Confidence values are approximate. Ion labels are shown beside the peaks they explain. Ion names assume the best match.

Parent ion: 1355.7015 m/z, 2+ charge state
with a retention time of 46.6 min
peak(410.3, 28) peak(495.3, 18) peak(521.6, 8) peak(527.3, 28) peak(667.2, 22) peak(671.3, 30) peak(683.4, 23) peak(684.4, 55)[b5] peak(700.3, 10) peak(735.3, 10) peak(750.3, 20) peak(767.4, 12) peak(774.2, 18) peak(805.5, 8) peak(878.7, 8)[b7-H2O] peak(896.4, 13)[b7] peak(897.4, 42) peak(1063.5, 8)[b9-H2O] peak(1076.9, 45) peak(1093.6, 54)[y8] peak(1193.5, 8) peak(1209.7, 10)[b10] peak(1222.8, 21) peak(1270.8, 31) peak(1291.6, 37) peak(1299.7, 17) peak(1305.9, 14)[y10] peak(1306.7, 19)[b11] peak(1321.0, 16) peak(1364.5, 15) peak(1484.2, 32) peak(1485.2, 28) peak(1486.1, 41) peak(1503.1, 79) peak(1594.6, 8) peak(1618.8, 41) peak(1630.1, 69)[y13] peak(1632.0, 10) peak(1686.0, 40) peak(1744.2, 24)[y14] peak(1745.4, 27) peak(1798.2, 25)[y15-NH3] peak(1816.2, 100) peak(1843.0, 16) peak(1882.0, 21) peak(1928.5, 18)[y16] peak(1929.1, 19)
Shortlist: {"[Acetyl]-M[Oxidation]ESYDVIANQPVVIDNGSGVIK[iTRAQ8plex]": "90%"}
Matched intensity: 26%
Cleavages seen: 9 of 21
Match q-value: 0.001
Protein: Alpha-centractin (Actr1a, P85515)
Measured neutral mass: 2709.388 Da
Order not fixed by the main ion series: M1-D5, V13-I14, D15-K22

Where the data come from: Organism(s): Rattus rattus. The sample: material: INS-1E insulinoma cells; strain: INS-1E. Enzyme used for proteolysis: trypsin. Which instrument and fragmentation? LTQ Orbitrap Velos and CID. Fragment masses are of low resolution, good to about 0.5 m/z.